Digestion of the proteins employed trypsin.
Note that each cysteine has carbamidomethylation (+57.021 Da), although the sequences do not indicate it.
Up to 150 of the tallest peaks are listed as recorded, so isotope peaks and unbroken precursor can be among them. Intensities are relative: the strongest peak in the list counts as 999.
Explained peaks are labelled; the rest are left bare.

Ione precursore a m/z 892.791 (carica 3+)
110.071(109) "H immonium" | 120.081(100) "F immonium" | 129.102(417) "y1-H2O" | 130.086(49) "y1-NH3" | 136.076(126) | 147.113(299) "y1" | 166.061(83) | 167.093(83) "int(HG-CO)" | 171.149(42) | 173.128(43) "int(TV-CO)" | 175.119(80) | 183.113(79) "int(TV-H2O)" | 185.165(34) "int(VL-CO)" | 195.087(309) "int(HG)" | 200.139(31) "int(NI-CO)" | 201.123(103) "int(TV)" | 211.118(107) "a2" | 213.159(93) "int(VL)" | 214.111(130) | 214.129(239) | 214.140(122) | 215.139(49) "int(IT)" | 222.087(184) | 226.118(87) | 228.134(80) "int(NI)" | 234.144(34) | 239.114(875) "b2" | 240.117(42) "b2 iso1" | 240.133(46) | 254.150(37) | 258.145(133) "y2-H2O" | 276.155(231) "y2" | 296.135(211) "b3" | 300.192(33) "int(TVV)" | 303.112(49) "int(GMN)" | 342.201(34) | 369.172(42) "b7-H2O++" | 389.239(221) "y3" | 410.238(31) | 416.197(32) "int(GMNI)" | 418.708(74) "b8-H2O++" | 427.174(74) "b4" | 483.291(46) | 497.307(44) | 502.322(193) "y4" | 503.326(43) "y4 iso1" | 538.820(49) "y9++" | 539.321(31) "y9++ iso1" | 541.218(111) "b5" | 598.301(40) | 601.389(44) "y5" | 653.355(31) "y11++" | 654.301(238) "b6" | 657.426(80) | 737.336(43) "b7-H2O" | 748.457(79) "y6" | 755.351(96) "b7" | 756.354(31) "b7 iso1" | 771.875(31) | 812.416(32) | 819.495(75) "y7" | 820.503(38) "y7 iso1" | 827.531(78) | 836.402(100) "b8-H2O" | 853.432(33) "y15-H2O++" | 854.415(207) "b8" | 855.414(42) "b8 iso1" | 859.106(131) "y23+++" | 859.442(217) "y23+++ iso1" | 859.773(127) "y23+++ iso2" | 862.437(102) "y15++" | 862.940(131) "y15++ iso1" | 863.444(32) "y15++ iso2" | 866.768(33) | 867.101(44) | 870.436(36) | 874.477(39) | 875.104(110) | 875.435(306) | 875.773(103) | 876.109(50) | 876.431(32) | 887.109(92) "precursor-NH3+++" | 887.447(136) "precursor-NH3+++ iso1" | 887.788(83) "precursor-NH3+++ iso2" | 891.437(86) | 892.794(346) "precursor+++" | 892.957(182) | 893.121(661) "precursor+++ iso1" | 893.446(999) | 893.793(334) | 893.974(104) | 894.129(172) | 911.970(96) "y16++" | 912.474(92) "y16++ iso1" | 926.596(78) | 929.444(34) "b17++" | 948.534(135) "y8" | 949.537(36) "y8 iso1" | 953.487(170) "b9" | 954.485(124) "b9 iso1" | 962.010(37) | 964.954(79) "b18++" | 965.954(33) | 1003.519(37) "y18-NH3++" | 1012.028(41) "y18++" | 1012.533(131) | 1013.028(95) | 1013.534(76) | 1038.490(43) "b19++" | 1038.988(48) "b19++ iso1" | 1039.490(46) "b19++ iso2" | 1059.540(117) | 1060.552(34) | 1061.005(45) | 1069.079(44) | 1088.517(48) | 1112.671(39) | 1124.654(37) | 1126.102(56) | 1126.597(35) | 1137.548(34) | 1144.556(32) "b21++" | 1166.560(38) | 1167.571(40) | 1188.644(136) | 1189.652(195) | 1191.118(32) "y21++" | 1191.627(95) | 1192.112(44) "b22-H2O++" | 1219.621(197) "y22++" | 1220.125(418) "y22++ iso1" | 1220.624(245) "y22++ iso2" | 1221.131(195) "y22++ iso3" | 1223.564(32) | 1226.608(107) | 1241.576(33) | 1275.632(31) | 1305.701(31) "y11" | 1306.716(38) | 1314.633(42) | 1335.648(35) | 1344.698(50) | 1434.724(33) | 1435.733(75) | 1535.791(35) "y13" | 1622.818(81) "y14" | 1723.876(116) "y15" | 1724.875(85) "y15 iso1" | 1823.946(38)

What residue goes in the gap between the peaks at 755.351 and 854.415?
The distance between the peaks is 99.064, which fits the residue mass of valine (V), 99.068.

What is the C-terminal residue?
It is lysine (K).

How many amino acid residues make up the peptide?
24 amino acid residues.

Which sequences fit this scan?
THGMNITVVTSTENDKEAFVLLEK
Confidence: very high
Lower-ranked matches: n/a